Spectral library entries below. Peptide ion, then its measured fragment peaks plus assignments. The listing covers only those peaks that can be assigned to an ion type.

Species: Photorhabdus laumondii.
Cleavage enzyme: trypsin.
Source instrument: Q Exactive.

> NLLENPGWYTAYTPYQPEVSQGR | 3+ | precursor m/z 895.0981
200.140 22 a2
215.139 10 int. LE-CO
228.135 19 b2
233.129 13 int. PY-CO
243.136 9 int. LE
261.124 13 int. PY
341.219 15 b3
357.177 4 int. LEN
386.701 9 y7 2+
389.182 24 int. PYQ
441.725 7 y8-H2O 2+
447.231 11 y4
470.262 7 b4
490.230 5 int. TPYQ
504.222 4 int. PGWY
546.300 10 y5
580.789 15 y10 2+
584.309 5 b5
631.312 7 y11 2+
675.342 6 y6
676.315 5 int. PGWYTA
738.378 4 b7
772.396 100 y7
883.428 6 y8-NH3
907.431 6 b8-NH3
924.456 10 b8
1063.519 11 y9
1087.519 4 b9
1160.571 84 y10
1241.604 5 b11-H2O
1242.594 5 b11-H2O M+1
1259.602 5 b11
1261.619 17 y11
1424.681 9 y12
P(correct): 99%